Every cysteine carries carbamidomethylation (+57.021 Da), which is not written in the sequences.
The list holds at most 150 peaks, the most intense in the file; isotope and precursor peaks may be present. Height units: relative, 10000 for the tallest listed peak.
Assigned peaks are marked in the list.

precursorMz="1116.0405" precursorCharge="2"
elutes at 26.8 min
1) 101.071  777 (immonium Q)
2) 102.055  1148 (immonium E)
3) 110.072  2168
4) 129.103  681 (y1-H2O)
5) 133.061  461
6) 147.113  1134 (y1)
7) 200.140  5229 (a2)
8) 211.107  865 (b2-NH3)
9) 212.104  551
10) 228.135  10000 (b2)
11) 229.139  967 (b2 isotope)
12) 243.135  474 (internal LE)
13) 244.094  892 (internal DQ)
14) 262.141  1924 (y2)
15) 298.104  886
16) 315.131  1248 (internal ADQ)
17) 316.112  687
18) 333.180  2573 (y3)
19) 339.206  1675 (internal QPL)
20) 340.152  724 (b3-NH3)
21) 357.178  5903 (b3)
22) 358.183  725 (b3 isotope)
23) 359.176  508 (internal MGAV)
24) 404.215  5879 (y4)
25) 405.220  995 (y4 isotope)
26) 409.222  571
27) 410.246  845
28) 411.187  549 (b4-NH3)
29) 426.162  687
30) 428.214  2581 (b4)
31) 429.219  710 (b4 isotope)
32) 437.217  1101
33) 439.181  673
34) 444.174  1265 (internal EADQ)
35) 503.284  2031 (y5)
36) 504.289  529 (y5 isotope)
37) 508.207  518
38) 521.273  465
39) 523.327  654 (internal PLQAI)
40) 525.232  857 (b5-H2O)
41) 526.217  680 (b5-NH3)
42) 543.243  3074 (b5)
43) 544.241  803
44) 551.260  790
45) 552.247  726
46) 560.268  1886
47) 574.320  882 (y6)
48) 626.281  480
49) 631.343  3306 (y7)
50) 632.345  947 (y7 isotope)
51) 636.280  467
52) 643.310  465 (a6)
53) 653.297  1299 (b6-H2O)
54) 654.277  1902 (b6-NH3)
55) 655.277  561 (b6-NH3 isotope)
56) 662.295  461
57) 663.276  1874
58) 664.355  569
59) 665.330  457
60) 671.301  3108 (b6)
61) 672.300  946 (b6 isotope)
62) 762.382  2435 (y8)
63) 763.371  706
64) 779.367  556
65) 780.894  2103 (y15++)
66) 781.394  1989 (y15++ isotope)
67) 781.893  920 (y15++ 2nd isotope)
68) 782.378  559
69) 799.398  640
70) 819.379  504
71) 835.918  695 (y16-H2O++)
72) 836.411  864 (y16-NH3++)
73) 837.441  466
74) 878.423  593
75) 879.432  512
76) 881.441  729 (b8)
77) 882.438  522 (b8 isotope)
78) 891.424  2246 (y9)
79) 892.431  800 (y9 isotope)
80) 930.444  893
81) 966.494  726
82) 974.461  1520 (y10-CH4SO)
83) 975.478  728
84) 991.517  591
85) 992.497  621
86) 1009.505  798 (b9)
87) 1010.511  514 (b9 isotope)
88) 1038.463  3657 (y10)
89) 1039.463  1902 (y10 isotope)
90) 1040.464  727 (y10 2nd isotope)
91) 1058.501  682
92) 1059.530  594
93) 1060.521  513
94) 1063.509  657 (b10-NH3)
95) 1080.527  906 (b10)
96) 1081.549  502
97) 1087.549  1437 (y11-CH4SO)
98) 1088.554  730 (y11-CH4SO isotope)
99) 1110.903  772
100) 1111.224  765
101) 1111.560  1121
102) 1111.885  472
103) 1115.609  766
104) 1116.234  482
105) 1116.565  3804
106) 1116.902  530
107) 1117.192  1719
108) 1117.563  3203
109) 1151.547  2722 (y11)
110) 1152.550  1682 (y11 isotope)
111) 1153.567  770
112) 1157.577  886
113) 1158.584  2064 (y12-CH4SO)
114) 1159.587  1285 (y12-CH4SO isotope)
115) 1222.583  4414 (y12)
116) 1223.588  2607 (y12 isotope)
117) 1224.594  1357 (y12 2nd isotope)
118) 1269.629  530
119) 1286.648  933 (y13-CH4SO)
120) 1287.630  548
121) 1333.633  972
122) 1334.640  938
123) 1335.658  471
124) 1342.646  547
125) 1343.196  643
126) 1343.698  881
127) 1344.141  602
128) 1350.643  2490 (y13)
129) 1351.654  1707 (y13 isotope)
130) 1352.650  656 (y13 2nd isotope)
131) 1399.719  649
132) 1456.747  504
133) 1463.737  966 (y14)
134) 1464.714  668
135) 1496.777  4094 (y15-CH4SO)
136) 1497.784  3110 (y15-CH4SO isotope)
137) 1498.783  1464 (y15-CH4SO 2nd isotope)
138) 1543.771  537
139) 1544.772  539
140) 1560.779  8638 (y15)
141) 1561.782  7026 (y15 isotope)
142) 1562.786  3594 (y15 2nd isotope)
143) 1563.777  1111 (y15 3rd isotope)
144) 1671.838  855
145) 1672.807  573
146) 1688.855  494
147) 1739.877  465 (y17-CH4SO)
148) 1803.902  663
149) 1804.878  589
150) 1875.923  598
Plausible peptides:
1) NLEADQPLQAIM[Oxidation]EMGAVAADK (confidence 99%)
Elemental formula: C93H155N25O34S2
Monoisotopic mass: 2230.0610 Da
Error: +2.5 ppm
Backbone bonds with an ion: 19 of 20
From protein: BAG family molecular chaperone regulator 3 (BAG3, O95817)
Location: 514-534
Species: Homo sapiens

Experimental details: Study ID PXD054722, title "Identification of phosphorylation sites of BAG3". Sample species: Homo sapiens. Sample conditions: strain: HEK293; material: cells; genotype: BAG3-FLAG + CaMKIIδ(D-S)-Myc overexpression; extract: anti-FLAG immunoprecipitate, BAG3 gel band, trypsin digest. Proteins were subjected to digestion with trypsin. Spectra from Q Exactive, fragmentation method HCD.